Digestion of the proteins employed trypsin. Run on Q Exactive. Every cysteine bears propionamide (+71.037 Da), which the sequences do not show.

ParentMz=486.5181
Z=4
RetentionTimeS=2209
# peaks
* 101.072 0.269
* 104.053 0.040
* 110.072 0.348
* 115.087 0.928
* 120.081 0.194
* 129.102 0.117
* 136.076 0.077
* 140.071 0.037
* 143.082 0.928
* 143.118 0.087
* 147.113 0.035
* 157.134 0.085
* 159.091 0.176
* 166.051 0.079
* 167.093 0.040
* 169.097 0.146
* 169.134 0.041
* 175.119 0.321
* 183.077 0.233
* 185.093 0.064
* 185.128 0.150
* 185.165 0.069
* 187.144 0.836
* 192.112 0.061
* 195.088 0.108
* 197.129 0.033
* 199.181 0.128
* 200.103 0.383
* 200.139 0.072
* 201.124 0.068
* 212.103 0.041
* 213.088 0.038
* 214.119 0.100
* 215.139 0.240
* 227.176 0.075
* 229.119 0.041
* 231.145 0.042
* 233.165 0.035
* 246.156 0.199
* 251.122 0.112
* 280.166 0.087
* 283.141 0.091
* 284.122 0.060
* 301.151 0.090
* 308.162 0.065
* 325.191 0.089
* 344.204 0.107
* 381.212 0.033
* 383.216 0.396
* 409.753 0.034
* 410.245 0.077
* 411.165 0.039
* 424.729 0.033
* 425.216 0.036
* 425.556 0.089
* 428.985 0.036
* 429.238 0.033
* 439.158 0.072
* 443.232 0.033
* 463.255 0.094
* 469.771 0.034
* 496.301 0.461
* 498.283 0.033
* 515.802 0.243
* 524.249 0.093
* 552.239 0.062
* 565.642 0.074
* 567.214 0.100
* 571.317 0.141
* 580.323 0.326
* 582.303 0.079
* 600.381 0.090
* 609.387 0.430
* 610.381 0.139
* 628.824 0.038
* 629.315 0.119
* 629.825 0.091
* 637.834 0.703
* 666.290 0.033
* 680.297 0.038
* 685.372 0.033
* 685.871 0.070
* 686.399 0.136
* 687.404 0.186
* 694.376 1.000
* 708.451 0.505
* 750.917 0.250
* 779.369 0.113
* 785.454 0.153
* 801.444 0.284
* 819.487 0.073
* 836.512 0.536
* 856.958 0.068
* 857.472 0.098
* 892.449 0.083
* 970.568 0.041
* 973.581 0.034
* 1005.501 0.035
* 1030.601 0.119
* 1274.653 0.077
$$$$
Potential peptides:
1) AAAQTLLDEGHQVILHAR, probability 99%
Mods: none; Formula: C84H139N27O26; Calculated monoisotopic mass: 1942.0385 Da; Share of listed intensity explained: 74%; Bond coverage: 16 of 17; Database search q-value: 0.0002; Observed mass: 1942.043 Da; Order not shown by the fragments: none
Peaks accounted for:
Imm-Q 101.072
Imm-H 110.072
a2 115.087
b2 143.082
internal GH-CO 167.093
y1 175.119
internal TL-CO 187.144
y3²⁺ 192.112
internal GH 195.088
internal TL-H2O 197.129
internal LL-CO 199.181
internal AQ 200.103
internal LD-CO 201.124
b3 214.119
internal TL 215.139
internal LL 227.176
internal LD 229.119
y2 246.156
internal AQT-H2O 283.141
internal AQT 301.151
y8³⁺ 325.191
y9³⁺ 344.204
y3 383.216
y7-NH3²⁺ 410.245
b5-H2O 425.216
y11³⁺ 425.556
internal DEGH 439.158
b5 443.232
y12³⁺ 463.255
y4 496.301
y9²⁺ 515.802
y10-H2O²⁺ 571.317
y10²⁺ 580.323
y5 609.387
y11-H2O²⁺ 628.824
y11-NH3²⁺ 629.315
y11²⁺ 637.834
y12-H2O²⁺ 685.372
y12-NH3²⁺ 685.871
y12²⁺ 694.376
y6 708.451
y13²⁺ 750.917
y14²⁺ 801.444
y7-NH3 819.487
y7 836.512
y15-NH3²⁺ 856.958
y8 973.581
y9 1030.601
y11 1274.653